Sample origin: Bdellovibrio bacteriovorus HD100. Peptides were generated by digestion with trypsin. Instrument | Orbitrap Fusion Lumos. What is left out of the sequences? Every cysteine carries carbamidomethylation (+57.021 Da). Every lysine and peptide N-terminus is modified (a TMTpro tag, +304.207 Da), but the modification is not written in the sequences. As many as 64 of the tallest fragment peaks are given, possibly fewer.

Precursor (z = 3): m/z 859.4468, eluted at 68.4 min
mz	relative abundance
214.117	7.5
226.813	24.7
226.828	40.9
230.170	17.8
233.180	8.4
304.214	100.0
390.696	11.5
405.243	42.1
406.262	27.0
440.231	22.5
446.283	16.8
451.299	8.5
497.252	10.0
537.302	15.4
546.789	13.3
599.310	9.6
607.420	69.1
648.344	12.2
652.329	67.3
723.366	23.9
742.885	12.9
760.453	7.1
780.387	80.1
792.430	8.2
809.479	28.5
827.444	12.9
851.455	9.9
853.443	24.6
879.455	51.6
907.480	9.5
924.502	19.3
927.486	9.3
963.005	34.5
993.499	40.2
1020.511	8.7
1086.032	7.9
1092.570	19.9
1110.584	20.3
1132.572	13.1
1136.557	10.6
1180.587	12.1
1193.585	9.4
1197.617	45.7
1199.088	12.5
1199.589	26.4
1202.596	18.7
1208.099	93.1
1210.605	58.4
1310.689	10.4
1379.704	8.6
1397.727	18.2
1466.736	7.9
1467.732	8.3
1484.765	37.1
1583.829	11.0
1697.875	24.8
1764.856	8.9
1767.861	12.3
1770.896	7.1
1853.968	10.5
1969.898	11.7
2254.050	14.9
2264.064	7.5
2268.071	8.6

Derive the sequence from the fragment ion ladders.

Neutral precursor mass: 2575.319 Da, from m/z 859.4468 at charge 3+.

The y ladder begins at 19.018 (water plus a proton) and is read from the C-terminus:
y2 607.420: +588.402 = possibly K(+304.21) + R (order not shown)
y4 809.479: +202.059 = possibly A + M, or D + S (order not shown)
y5 924.502: +115.023 = D
y6 1110.584: +186.082 = W
y7 1197.617: +87.033 = S
y8 1310.689: +113.072 = L/I
y9 1397.727: +87.038 = S
y10 1484.765: +87.038 = S
y11 1583.829: +99.064 = V
y12 1697.875: +114.046 = N
y ion 1853.968: +156.093 = possibly R, or G + V (order not shown)
Intact peptide (MH+) less the final y ion: 722.36 = an unread stretch

b series | from N-terminus | start H+ (1.007):
b1 406.262: +405.255 = T with the terminal +304.21
b2 537.302: +131.040 = M
b3 652.329: +115.027 = D
b4 723.366: +71.037 = A
b5 780.387: +57.021 = G
b6 879.455: +99.068 = V
b7 993.499: +114.044 = N
b8 1092.570: +99.071 = V
b ion 1379.704: +287.134 = possibly M + R, or T + W (order not shown)
b ion 1466.736: +87.032 = S
b ion 1767.861: +301.125 = possibly D + W (order not shown)

What the steps support is TMDAGVNVSSLSWD<202.059><588.402>; they leave the rest open. Read L as L or I.

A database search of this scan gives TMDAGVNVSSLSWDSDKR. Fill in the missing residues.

Gap 202.059 -> SD (202.059)
Gap 588.402 -> K[TMTpro]R (588.403)
Peptide mass: 2575.320 Da (calculated).

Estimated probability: 0.99
Peaks accounted for: y2 = 607.420, y2^2 = 304.214, y4 = 809.479, y4^2 = 405.243, y5 = 924.502, y6 = 1110.584, y7 = 1197.617, y7^2 = 599.310, y8 = 1310.689, y9 = 1397.727, y10 = 1484.765, y10^2 = 742.885, y11 = 1583.829, y12 = 1697.875, y14 = 1853.968, y14^2 = 927.486, y15^2 = 963.005, y16^2 = 1020.511, y17^2 = 1086.032, b1 = 406.262, b2 = 537.302, b3 = 652.329, b4 = 723.366, b5 = 780.387, b6 = 879.455, b7 = 993.499, b8 = 1092.570, b11 = 1379.704, b12 = 1466.736, b14 = 1767.861, b16 = 1969.898, y5-17 = 907.480, y6-18^2 = 546.789, y7-17 = 1180.587, y10-17 = 1467.732, a6 = 851.455, precursor-18^3 = 853.443, internal-VN = 214.117